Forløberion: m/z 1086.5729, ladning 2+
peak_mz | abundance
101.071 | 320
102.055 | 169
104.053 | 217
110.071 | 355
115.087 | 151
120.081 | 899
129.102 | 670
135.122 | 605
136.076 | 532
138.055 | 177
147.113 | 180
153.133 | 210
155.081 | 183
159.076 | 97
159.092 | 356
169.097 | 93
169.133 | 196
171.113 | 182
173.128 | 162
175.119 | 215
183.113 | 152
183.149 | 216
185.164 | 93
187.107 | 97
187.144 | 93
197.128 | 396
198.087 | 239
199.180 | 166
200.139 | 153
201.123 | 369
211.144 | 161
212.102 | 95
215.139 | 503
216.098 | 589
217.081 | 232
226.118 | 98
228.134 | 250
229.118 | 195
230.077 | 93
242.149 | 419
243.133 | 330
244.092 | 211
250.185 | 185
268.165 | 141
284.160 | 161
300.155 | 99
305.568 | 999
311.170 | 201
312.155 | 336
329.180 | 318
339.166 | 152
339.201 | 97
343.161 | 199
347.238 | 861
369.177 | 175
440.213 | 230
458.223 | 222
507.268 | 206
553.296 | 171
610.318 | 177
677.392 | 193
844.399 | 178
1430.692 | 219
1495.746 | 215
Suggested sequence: TDVNK[Label:13C(6)]IEEFLEEVLC[Carbamidomethyl]PPK[Label:13C(6)] (0.40); alternatively something else (0.60)
Neutral mass: 2171.131 Da
Annotated peaks:
* 120.081 = imm F
* 347.238 = y3
* 135.122 = y1-H2O
* 217.081 = b2
* 1495.746 = y12
* 153.133 = y1
* 507.268 = y4
* 677.392 = b6
* 250.185 = y2
* 102.055 = imm E

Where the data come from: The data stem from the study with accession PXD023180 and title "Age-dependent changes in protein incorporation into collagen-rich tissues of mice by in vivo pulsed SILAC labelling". The sample was prepared from Mus musculus. Sample details: treatment: pulsed SILAC heavy lysine diet. Proteins were subjected to digestion with trypsin. The fragmentation method was HCD.